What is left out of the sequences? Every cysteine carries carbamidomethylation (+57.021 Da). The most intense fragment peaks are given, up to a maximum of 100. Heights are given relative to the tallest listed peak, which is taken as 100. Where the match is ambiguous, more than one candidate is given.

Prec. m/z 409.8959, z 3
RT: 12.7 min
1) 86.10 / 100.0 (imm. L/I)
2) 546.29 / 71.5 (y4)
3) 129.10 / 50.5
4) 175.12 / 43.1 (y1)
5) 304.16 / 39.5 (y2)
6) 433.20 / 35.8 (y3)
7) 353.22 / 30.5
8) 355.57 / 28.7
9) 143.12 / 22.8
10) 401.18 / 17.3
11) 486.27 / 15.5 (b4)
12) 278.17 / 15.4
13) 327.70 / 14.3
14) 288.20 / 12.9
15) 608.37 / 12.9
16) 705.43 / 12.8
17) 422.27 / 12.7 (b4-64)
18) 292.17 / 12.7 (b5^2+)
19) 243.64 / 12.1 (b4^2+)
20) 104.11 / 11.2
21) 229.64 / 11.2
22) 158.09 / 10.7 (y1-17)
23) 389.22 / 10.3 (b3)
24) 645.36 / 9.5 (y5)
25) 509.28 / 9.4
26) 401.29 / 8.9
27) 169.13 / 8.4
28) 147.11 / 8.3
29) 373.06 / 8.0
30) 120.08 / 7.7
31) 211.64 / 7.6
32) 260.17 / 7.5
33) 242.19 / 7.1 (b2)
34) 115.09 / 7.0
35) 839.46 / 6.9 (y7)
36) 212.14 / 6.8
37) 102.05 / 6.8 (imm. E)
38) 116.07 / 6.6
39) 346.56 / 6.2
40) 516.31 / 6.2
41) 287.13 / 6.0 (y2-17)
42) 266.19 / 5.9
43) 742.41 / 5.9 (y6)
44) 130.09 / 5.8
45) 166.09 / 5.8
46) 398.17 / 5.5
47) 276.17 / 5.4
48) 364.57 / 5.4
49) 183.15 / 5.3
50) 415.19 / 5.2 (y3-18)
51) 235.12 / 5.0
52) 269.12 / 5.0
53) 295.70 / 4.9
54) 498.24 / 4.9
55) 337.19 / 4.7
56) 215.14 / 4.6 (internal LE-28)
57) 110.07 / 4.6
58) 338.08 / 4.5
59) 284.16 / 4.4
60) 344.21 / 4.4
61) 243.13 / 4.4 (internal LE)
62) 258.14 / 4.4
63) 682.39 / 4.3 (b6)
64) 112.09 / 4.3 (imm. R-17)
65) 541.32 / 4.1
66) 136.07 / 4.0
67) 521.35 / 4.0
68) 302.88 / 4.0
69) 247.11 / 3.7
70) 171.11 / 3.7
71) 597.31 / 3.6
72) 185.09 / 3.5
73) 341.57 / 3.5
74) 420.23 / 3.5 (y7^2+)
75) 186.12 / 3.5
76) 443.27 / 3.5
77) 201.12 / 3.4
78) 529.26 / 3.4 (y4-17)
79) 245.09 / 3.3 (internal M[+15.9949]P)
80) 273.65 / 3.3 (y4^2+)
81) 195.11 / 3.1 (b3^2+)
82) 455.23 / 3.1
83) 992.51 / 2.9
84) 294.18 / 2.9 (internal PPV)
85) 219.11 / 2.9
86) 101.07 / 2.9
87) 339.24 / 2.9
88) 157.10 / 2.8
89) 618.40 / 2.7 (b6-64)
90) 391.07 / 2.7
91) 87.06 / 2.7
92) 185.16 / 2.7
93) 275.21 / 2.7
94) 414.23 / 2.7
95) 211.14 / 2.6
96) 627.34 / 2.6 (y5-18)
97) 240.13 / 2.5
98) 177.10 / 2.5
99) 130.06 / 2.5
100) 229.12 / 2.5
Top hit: LKM[+15.9949]PPVLEER
How sure: confident
Mods: oxidation on M3 | Elemental formula: C54H94N14O16S | Precursor mass error: -2.8 ppm | Bond coverage: 8 of 9 | Protein's organism: Mus musculus | Neutral mass: 1226.666 Da

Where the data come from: The biological material was derived from Mus musculus. Sample conditions: genotype: wild type; treatment: anti-DBT antibody pull-down. Proteins were proteolysed with trypsin. How were the spectra acquired? On Q Exactive, using HCD.